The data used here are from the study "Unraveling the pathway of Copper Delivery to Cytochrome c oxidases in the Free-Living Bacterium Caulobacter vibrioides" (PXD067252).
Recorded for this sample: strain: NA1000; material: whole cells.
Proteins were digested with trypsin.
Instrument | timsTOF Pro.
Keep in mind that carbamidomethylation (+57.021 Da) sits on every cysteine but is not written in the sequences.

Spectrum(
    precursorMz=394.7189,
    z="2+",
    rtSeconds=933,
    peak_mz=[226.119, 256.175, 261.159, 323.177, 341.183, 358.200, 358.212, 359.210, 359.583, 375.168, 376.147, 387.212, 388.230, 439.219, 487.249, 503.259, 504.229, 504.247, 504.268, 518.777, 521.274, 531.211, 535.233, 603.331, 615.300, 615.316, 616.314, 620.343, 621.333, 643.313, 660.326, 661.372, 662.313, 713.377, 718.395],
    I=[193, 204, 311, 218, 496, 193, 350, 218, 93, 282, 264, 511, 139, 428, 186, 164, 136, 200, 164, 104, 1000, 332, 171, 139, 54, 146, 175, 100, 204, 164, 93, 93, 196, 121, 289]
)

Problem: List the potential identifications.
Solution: APVYPNK
Confidence in the match: very high, 99%

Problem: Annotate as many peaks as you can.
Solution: y2 261.159 | y3 358.212 | y4 521.274 | y5 620.343 | y3-17 341.183 | y4-18 503.259 | y4-17 504.247 | YPN internal 375.168

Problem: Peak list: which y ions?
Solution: y2, y3, y4 and y5.

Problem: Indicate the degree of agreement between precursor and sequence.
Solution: The calculated m/z equals 394.7187; accordingly, the error equals +0.5 ppm.